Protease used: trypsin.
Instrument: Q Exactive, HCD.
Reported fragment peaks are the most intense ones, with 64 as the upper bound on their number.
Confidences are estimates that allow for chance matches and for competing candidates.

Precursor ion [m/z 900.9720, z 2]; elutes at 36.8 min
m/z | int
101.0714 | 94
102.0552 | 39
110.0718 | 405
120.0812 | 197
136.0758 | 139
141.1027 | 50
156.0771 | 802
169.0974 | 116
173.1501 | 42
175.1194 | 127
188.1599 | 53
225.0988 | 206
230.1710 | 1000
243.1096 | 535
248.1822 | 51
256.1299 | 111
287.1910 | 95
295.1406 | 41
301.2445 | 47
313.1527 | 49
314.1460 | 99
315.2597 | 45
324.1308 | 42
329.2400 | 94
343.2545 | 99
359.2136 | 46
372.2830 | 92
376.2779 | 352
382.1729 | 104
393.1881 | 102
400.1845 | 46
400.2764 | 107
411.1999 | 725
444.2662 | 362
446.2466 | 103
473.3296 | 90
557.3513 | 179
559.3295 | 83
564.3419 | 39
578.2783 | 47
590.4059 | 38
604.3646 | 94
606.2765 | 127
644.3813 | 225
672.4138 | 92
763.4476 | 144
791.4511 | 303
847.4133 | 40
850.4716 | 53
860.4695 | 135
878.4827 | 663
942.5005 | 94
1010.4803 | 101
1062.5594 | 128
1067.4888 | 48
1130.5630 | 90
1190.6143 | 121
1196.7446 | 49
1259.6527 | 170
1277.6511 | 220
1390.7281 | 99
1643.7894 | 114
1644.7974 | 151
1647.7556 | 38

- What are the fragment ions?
  m/z 156.0771: y1
m/z 243.1096: y2
m/z 314.1460: y3
m/z 411.1999: y4
m/z 1010.4803: y10
m/z 329.2400: b1
m/z 444.2662: b2
m/z 557.3513: b3
m/z 644.3813: b4
m/z 791.4511: b5
m/z 878.4827: b6
m/z 1062.5594: b8
m/z 1190.6143: b9
m/z 1277.6511: b10
m/z 1390.7281: b11
m/z 225.0988: y2-H2O
m/z 393.1881: y4-H2O
m/z 860.4695: b6-H2O
m/z 1259.6527: b10-H2O
m/z 301.2445: a1
m/z 141.1027: internal PA-CO
m/z 169.0974: internal PA
m/z 256.1299: internal PAS
m/z 295.1406: internal PSQ-H2O
m/z 313.1527: internal PSQ
m/z 400.1845: internal SPSQ
m/z 101.0714: Q immonium
m/z 110.0718: H immonium
m/z 120.0812: F immonium
m/z 230.1710: tag ion

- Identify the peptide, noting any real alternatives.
  [TMT6plex]-VDLSFSPSQSLPASH
Confidence: confident, 99%
Also possible: none close